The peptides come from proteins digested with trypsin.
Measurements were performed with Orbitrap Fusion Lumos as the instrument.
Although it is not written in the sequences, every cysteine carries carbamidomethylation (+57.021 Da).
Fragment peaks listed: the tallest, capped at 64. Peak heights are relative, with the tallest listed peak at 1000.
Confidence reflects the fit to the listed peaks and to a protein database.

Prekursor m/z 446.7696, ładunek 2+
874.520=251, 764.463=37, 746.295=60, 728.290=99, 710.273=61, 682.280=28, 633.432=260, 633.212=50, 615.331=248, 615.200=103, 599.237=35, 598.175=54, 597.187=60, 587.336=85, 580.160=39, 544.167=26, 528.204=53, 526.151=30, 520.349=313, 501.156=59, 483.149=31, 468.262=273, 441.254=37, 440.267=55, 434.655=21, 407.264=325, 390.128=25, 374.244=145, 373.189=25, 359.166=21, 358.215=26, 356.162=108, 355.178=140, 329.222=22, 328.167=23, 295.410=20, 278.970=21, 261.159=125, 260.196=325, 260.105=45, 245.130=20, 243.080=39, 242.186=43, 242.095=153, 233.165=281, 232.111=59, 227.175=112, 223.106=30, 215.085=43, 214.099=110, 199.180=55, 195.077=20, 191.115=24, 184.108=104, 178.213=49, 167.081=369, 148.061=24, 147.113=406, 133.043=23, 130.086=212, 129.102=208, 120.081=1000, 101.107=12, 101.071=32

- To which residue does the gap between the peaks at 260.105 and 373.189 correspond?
  The separation is 113.084, consistent with leucine or isoleucine (L/I) at residue mass 113.084.

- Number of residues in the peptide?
  7 residues in total.

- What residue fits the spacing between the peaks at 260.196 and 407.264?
  gap=147.068; residue=phenylalanine (F); residue mass=147.068

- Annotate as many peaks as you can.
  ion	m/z
y1 +K	147.113
y2 +L	260.196
y3 +F	407.264
y4 +L	520.349
y5 +L	633.432
b2 +QM	260.105
b3 +L	373.189
y1-H2O	129.102
y1-NH3	130.086
y2-H2O	242.186
b2-H2O	242.095
b2-NH3	243.080
b3-H2O	355.178
b3-NH3	356.162
b4-H2O	468.262
b5-H2O	615.331
a1	101.071
a2	232.111
internal LL-CO	199.180
internal LL	227.175
internal LF-CO	233.165
internal ML	245.130
internal LF	261.159
internal MLL	358.215
internal LLF	374.244
imm(K)	101.107
imm(F)	120.081

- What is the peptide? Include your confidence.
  {"QMLLFLK": "99%"}

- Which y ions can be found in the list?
  y1, y2, y3, y4 and y5.

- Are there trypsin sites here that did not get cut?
  No site was missed.

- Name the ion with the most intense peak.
  The ion imm(F) gives the peak at m/z 120.081; it corresponds to the immonium ion of phenylalanine.